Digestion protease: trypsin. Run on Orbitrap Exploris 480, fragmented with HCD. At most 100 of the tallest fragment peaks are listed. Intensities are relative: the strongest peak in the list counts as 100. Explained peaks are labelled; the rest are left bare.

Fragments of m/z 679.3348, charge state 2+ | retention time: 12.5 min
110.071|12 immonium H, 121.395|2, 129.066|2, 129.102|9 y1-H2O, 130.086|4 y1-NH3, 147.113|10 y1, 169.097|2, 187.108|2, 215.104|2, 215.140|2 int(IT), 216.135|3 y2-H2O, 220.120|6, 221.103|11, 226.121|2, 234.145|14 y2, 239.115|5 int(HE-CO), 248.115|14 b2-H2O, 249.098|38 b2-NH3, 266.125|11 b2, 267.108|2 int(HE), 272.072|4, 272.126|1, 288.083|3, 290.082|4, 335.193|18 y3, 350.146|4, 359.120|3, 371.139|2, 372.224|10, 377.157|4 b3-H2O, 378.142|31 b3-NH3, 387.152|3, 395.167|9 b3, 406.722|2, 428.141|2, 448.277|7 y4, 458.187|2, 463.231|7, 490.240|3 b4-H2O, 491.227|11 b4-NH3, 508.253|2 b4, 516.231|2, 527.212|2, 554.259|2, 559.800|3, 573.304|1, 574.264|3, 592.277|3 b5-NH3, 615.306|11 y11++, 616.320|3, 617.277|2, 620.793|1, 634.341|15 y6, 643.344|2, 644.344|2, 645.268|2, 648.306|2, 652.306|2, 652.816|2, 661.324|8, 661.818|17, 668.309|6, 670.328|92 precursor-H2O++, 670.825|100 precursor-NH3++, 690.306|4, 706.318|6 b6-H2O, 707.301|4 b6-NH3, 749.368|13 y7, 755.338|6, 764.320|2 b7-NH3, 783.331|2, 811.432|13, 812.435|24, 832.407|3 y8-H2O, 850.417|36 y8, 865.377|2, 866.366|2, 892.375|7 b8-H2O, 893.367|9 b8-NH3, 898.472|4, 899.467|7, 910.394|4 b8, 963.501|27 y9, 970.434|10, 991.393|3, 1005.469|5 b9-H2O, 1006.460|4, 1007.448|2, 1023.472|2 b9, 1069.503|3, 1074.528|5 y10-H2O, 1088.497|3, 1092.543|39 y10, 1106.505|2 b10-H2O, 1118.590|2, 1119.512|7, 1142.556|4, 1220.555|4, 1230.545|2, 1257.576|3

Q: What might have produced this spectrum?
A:
1. QHEITDGEITSK (0.99)

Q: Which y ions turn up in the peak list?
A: y1, y2, y3, y4, y6, y7, y8, y9, y10 and y11.

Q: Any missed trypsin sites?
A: The peptide contains none.

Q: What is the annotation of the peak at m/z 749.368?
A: At m/z 749.368: y7, corresponding to the last 7 residues (DGEITSK), charge 1+.

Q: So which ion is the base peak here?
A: mz=670.825; ion=precursor-NH3++; description=the whole peptide after loss of ammonia